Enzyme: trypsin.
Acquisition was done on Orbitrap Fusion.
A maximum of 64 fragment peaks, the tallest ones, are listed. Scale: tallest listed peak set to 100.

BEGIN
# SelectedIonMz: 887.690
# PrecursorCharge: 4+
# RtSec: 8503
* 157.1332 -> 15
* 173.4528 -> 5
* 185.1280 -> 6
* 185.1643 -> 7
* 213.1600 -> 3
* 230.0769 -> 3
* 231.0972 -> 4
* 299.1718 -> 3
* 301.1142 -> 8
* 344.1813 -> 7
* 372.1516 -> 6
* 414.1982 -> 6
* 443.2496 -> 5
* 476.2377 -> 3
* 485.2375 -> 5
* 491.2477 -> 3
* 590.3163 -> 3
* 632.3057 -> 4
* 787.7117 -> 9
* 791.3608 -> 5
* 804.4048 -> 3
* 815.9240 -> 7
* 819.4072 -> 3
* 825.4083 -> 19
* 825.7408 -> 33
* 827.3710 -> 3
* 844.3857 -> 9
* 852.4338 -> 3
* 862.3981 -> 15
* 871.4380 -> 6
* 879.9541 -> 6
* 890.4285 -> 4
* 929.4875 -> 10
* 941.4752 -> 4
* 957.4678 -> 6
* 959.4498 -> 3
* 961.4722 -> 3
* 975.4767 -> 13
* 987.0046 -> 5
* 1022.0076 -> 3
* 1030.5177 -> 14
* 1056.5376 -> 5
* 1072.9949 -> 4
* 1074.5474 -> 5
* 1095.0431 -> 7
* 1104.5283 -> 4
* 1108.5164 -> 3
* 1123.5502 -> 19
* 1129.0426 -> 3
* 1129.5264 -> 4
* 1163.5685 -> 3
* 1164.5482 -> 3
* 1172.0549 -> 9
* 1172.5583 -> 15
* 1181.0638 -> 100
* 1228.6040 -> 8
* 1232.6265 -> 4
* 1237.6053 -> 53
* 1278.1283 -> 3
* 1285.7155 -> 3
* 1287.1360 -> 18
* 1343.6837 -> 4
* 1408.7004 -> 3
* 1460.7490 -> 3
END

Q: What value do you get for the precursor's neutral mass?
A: It comes to 3546.731 Da, via (m/z − 1.00728) × 4.

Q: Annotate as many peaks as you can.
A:
- 476.2377: y4
- 804.4048: y7 +NTI
- 941.4752: y8 +H
- 1104.5283: y9 +Y
- 1232.6265: y10 +K
- 1460.7490: y12 +LD
- 815.9240: y14(2+) +GI
- 879.9541: y15(2+) +Q
- 929.4875: y16(2+) +V
- 987.0046: y17(2+) +D
- 1030.5177: y18(2+) +S
- 1095.0431: y19(2+) +E
- 1123.5502: y20(2+) +G
- 1181.0638: y21(2+) +N(+0.98)
- 787.7117: y21(3+)
- 1237.6053: y22(2+) +I
- 825.4083: y22(3+)
- 1287.1360: y23(2+) +V
- 1343.6837: y24(2+) +I
- 185.1280: b2 +AI
- 299.1718: b3 +N
- 414.1982: b4 +D
- 485.2375: b5 +A
- 632.3057: b6 +F
- 862.3981: b8 +TE
- 975.4767: b9 +I
- 1074.5474: b10 +V
- 871.4380: y15-NH3(2+)
- 1022.0076: y18-NH3(2+)
- 1172.0549: y21-H2O(2+)
- 1172.5583: y21-NH3(2+)
- 1228.6040: y22-H2O(2+)
- 1278.1283: y23-H2O(2+)
- 844.3857: b8-H2O
- 957.4678: b9-H2O
- 1056.5376: b10-H2O
- 157.1332: a2
- 185.1643: internal-IV-CO
- 213.1600: internal-IV
- 230.0769: internal-ND
- 231.0972: internal-TE
- 301.1142: internal-NDA
- 344.1813: internal-TEI
- 443.2496: internal-TEIV
- 491.2477: internal-FTEI
- 825.7408: y22(3+) iso1

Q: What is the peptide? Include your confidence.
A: AINDAFTEIVIN(+0.98)GESDVQGILDKYHNTIEEAK
Confidence in the match: very strong

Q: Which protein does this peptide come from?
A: ABC transporter, solute-binding protein (CLOSTASPAR_01591, C0CX70, [Clostridium] asparagiforme), residues 348 to 379.

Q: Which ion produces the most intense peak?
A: m/z 1181.0638 is assigned as y21(2+), that is, the last 21 residues (NGESDVQGILDKYHNTIEEAK), charge 2+.